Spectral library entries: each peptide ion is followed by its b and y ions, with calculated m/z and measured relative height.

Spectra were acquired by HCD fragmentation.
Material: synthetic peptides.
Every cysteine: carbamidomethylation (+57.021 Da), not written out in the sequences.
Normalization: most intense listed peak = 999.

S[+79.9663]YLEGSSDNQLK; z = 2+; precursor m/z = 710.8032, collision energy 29
147.113 120 y(1)
260.197 50 y(2)
331.069 160 b(2)
388.255 20 y(3)
444.153 320 b(3)
502.298 90 y(4)
545.772 50 y(10)^2
617.325 110 y(5)
704.357 200 y(6)
791.389 180 y(7)
848.411 959 y(8)
977.453 999 y(9)
1090.537 190 y(10)

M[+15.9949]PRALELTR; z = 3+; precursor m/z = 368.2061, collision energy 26
175.119 225 y(1)
195.129 56 y(3)^2
201.102 22 b(3)^2
236.620 56 b(4)^2
276.167 449 y(2)
293.163 22 b(5)^2
357.684 34 b(6)^2
389.251 707 y(3)
401.197 34 b(3)
429.761 79 y(7)^2
472.234 225 b(4)
478.288 999 y(8)^2
518.293 561 y(4)
585.318 191 b(5)
631.377 45 y(5)
702.414 45 y(6)
714.360 112 b(6)

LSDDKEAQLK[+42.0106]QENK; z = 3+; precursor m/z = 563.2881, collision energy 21
147.113 20 y(1)
201.123 200 b(2)
261.156 40 y(2)
316.150 10 b(3)
344.685 30 y(5)^2
390.198 30 y(3)
401.227 70 y(6)^2
431.177 20 b(4)
444.209 110 b(8)^2
465.256 30 y(7)^2
500.751 60 b(9)^2
518.257 120 y(4)
559.272 10 b(5)
585.804 80 b(10)^2
629.344 30 y(10)^2
649.833 30 b(11)^2
686.857 100 y(11)^2
688.362 170 y(5)
714.354 40 b(12)^2
744.370 899 y(12)^2
759.352 30 b(7)
771.376 30 b(13)^2
787.886 999 y(13)^2
801.446 130 y(6)
887.411 80 b(8)
1000.495 30 b(9)

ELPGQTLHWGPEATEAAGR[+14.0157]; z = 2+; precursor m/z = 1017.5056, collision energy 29
189.135 30 y(1)
388.230 70 y(4)
626.314 30 b(6)
648.310 110 y(12)^2
689.358 40 y(7)
739.398 30 b(7)
755.376 40 y(14)^2
876.457 130 b(8)
896.442 999 y(17)^2
915.453 150 y(9)
952.984 80 y(18)^2
972.474 609 y(10)
1062.537 200 b(9)
1158.554 430 y(11)
1295.613 310 y(12)
1408.697 30 y(13)

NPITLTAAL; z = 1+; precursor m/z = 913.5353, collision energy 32
203.139 45 y(2)
212.103 281 b(2)
274.176 22 y(3)
325.187 999 b(3)
375.224 34 y(4)
426.235 730 b(4)
488.308 22 y(5)
539.319 180 b(5)
589.356 11 y(6)
640.366 225 b(6)
711.404 90 b(7)
782.441 79 b(8)
799.492 22 y(8)

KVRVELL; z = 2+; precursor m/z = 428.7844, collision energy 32
132.102 629 y(1)
245.186 200 y(2)
306.695 270 b(5)^2
363.237 330 b(6)^2
384.272 110 b(3)
483.340 50 b(4)
612.383 999 b(5)
629.398 320 y(5)
725.467 480 b(6)
728.466 819 y(6)

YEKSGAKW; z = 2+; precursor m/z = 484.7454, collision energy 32
205.097 526 y(1)
293.113 381 b(2)
333.192 223 y(2)
338.692 237 y(6)^2
403.214 131 y(7)^2
461.251 105 y(4)
508.240 131 b(4)
548.283 565 y(5)
565.262 66 b(5)
636.299 276 b(6)
676.378 999 y(6)
764.394 289 b(7)
805.420 315 y(7)

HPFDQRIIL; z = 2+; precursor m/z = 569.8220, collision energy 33
132.102 35 y(1)
235.119 511 b(2)
245.186 35 y(2)
382.187 81 b(3)
391.191 35 b(6)^2
447.733 35 b(7)^2
497.214 46 b(4)
501.293 267 y(8)^2
504.275 290 b(8)^2
514.371 23 y(4)
642.430 743 y(5)
757.457 302 y(6)
904.525 534 y(7)
1001.578 999 y(8)

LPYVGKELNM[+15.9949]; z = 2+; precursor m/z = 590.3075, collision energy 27
166.053 120 y(1)
211.144 160 b(2)
280.096 70 y(2)
374.207 120 b(3)
393.180 20 y(3)
473.276 70 b(4)
485.239 40 y(8)^2
522.223 10 y(4)
533.766 999 y(9)^2
650.318 20 y(5)
707.339 360 y(6)
787.435 40 b(7)
806.408 290 y(7)
900.519 40 b(8)
969.471 300 y(8)
1014.562 50 b(9)
1066.524 60 y(9)

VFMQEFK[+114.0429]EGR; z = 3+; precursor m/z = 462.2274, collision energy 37
175.119 490 y(1)
232.140 599 y(2)
247.144 300 b(2)
361.183 739 y(3)
375.698 40 y(5)^2
512.750 70 b(7)^2
603.321 519 y(4)
750.389 749 y(5)
879.432 999 y(6)
1007.490 659 y(7)
1138.531 50 y(8)

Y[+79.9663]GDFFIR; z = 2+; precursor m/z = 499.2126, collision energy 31
175.119 759 y(1)
288.203 679 y(2)
291.674 10 y(4)^2
301.058 869 b(2)
416.085 290 b(3)
435.271 999 y(3)
563.154 80 b(4)
582.340 869 y(4)
697.367 519 y(5)
710.222 40 b(5)
754.388 689 y(6)

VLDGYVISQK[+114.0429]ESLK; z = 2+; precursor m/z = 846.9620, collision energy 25
147.113 30 y(1)
213.160 50 b(2)
260.197 20 y(2)
328.187 40 b(3)
347.229 30 y(3)
385.208 30 b(4)
476.271 30 y(4)
548.271 110 b(5)
573.330 20 y(9)^2
647.340 120 b(6)
683.372 50 y(11)^2
718.409 50 y(5)
740.886 100 y(12)^2
760.424 60 b(7)
797.428 40 y(13)^2
846.468 859 y(6)
847.456 999 b(8)
933.500 340 y(7)
1046.584 340 y(8)
1145.652 220 y(9)
1308.716 30 y(10)
1365.737 40 y(11)
1480.764 80 y(12)

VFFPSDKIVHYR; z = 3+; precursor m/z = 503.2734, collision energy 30
175.119 70 y(1)
238.124 20 y(3)^2
247.144 270 b(2)
338.182 60 y(2)
344.200 20 y(5)^2
394.213 10 b(3)
408.248 50 y(6)^2
465.761 40 y(7)^2
475.241 140 y(3)
509.277 160 y(8)^2
557.804 999 y(9)^2
574.310 200 y(4)
631.338 509 y(10)^2
687.394 160 y(5)
704.872 70 y(11)^2
815.489 80 y(6)
821.419 10 b(7)
930.516 70 y(7)

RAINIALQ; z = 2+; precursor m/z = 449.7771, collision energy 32
147.076 809 y(1)
228.140 20 b(4)^2
260.160 250 y(2)
284.682 20 b(5)^2
320.200 20 b(6)^2
341.230 20 b(3)
455.272 390 b(4)
568.357 619 b(5)
639.394 999 b(6)
752.478 400 b(7)